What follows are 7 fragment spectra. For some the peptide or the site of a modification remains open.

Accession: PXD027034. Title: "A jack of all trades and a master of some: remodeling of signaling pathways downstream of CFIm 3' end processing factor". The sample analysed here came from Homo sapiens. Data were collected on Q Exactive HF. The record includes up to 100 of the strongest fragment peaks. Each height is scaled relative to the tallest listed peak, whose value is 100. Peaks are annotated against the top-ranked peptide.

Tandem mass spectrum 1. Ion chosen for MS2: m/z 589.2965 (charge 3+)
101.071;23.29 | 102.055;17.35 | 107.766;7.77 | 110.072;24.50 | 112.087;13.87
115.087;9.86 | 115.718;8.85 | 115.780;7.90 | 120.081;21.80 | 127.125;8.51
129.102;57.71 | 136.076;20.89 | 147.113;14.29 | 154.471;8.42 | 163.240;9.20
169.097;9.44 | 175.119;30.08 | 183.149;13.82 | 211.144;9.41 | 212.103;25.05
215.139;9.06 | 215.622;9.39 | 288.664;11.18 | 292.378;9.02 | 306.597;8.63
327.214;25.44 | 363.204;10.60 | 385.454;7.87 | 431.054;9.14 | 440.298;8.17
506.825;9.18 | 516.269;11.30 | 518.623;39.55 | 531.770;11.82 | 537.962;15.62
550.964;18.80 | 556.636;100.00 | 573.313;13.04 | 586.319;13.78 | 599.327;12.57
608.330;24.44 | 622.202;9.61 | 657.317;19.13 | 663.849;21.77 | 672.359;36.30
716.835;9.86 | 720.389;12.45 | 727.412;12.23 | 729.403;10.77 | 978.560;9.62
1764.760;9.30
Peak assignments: no ion series assigned
Top hit: no reliable match

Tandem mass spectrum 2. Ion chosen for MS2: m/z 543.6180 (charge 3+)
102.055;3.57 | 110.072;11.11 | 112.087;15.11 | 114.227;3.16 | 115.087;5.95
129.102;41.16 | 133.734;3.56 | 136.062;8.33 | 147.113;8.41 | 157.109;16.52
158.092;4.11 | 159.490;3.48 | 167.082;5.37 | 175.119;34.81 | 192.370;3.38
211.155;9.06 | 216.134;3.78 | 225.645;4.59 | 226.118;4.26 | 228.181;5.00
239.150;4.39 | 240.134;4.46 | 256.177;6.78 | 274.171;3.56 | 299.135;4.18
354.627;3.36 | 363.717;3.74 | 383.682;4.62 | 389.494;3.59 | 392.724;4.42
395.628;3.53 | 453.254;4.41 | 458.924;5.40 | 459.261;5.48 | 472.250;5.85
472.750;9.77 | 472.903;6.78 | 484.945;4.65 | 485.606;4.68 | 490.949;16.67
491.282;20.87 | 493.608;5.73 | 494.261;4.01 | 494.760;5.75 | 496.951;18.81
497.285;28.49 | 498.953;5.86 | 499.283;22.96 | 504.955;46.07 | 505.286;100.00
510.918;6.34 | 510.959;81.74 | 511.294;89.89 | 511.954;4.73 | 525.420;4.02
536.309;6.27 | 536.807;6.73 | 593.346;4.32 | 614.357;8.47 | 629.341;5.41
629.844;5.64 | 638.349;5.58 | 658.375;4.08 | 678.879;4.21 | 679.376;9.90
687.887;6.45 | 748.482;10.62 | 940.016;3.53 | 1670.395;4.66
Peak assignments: no ion series assigned
Top hit: unassigned

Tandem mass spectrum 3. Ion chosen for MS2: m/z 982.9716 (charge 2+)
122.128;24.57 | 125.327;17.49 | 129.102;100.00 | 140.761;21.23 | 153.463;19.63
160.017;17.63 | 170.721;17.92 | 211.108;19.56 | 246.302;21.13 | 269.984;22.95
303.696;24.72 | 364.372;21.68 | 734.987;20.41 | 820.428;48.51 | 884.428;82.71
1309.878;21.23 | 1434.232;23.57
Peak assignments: no ion series assigned
Top hit: unknown

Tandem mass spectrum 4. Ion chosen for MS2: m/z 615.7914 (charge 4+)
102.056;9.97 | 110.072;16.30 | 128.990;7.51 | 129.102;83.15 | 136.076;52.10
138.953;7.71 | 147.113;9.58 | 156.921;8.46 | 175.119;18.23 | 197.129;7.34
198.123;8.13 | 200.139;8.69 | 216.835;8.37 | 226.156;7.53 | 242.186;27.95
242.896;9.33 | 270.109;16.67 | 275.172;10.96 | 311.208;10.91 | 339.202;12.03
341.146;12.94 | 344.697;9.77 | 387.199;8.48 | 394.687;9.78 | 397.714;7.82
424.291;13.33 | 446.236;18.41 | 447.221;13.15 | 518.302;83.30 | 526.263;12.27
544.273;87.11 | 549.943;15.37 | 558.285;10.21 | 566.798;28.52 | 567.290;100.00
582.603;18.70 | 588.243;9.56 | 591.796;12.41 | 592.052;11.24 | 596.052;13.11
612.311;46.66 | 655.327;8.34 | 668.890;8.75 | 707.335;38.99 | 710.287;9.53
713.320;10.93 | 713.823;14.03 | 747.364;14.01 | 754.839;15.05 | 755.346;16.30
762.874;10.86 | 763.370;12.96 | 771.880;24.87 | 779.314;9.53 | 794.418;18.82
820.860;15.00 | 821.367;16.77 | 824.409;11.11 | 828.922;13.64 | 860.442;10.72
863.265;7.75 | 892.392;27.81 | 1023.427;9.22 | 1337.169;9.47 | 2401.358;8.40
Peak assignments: no ion series assigned
Top hit: unknown

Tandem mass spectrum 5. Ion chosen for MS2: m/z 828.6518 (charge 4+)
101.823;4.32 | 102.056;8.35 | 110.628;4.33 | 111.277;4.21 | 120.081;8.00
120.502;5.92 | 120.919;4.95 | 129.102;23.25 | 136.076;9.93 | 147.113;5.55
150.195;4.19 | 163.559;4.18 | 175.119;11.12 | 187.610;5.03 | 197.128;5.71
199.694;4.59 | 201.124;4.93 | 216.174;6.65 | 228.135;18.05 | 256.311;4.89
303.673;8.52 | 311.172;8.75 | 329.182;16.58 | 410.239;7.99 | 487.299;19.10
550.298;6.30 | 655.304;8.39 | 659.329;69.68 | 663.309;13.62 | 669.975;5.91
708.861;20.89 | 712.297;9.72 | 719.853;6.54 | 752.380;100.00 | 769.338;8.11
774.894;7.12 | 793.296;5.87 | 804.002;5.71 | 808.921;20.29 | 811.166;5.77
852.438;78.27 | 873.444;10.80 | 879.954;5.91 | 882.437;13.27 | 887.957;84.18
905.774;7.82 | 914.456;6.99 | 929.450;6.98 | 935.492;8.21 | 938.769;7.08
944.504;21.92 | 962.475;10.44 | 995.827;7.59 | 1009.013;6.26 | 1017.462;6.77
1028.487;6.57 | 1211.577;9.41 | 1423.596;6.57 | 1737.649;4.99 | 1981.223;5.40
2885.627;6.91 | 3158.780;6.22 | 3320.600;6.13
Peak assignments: no ion series assigned
Top hit: not identified

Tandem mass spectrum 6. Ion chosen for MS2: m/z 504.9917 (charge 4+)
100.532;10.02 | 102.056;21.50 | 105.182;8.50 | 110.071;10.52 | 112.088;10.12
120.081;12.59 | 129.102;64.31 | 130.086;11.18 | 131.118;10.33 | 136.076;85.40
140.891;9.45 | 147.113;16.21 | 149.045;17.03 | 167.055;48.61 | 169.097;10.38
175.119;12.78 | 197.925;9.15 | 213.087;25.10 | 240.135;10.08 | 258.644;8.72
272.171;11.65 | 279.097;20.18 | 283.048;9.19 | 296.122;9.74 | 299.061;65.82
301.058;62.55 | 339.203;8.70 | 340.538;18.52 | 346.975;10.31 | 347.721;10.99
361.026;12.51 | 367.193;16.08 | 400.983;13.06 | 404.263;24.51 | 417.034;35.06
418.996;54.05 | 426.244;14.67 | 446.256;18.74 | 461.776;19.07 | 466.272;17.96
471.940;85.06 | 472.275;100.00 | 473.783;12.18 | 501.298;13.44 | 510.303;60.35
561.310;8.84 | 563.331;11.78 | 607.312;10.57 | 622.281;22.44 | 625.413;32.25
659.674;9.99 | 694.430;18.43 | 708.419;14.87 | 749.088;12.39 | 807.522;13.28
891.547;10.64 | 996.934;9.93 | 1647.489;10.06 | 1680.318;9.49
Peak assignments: no ion series assigned
Top hit: no peptide assigned

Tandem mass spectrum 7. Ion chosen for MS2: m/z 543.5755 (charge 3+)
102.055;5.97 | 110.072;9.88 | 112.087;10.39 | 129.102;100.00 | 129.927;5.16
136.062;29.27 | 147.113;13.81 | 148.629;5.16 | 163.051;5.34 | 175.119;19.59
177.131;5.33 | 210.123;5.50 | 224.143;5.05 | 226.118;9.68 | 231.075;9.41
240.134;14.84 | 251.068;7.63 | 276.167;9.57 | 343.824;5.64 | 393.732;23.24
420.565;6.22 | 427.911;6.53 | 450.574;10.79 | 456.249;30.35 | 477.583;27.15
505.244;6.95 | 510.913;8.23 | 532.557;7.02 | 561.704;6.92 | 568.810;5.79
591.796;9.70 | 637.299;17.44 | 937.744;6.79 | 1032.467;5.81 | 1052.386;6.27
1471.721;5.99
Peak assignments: no ion series assigned
Top hit: no confident match